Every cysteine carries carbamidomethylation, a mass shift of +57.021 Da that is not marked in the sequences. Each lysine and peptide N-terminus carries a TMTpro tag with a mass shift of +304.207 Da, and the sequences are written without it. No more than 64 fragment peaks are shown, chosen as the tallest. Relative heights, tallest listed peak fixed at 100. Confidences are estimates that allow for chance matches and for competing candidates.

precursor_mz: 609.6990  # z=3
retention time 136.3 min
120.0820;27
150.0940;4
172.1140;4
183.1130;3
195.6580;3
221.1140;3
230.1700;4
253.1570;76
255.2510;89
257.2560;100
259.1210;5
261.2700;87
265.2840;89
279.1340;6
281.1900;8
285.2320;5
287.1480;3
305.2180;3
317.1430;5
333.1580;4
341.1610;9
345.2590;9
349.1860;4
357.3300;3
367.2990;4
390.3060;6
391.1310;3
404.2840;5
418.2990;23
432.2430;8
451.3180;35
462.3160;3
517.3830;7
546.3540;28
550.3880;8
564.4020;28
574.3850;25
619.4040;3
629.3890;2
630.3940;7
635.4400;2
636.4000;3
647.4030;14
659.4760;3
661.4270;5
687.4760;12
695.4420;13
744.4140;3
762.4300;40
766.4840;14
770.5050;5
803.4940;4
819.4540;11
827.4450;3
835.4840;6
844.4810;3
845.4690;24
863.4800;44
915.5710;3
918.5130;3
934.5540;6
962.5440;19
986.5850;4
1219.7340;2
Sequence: IQTDTVVAMLK - 99%
Modifications: only the fixed ones
Formula: C69[13C]14H145N15[15N]4O23S
Precursor mass error: -4.4 ppm
Share of listed intensity explained: 31%
Cleavages seen: 10 of 10
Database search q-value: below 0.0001
Neutral mass: 1826.075 Da
Stretches of unproven order: none
Ions assigned:
120.0820;27 = unassigned
150.0940;4 = unassigned
172.1140;4 = unassigned
183.1130;3 = unassigned
195.6580;3 = unassigned
221.1140;3 = unassigned
230.1700;4 = unassigned
253.1570;76 = unassigned
255.2510;89 = unassigned
257.2560;100 = unassigned
259.1210;5 = unassigned
261.2700;87 = unassigned
265.2840;89 = unassigned
279.1340;6 = unassigned
281.1900;8 = unassigned
285.2320;5 = unassigned
287.1480;3 = unassigned
305.2180;3 = unassigned
317.1430;5 = unassigned
333.1580;4 = unassigned
341.1610;9 = unassigned
345.2590;9 = unassigned
349.1860;4 = unassigned
357.3300;3 = unassigned
367.2990;4 = unassigned
390.3060;6 = a1
391.1310;3 = unassigned
404.2840;5 = unassigned
418.2990;23 = b1
432.2430;8 = unassigned
451.3180;35 = y1
462.3160;3 = unassigned
517.3830;7 = unassigned
546.3540;28 = b2
550.3880;8 = unassigned
564.4020;28 = y2
574.3850;25 = unassigned
619.4040;3 = a3
629.3890;2 = b3-H2O
630.3940;7 = unassigned
635.4400;2 = unassigned
636.4000;3 = unassigned
647.4030;14 = b3
659.4760;3 = unassigned
661.4270;5 = unassigned
687.4760;12 = unassigned
695.4420;13 = y3
744.4140;3 = b4-H2O
762.4300;40 = b4
766.4840;14 = y4
770.5050;5 = unassigned
803.4940;4 = unassigned
819.4540;11 = unassigned
827.4450;3 = unassigned
835.4840;6 = a5
844.4810;3 = unassigned
845.4690;24 = b5-H2O
863.4800;44 = b5
915.5710;3 = unassigned
918.5130;3 = unassigned
934.5540;6 = a6
962.5440;19 = b6
986.5850;4 = unassigned
1219.7340;2 = unassigned

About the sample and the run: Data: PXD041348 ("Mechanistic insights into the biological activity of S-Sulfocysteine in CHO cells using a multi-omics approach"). The material is from Cricetulus griseus. Experimental condition: run type: fraction series; strain: CHO-K1 GS; material: cells; extract: tryptic peptides, high pH reversed-phase fraction; fraction: fraction 4. Cleaved with trypsin. The spectra were recorded on timsTOF Pro.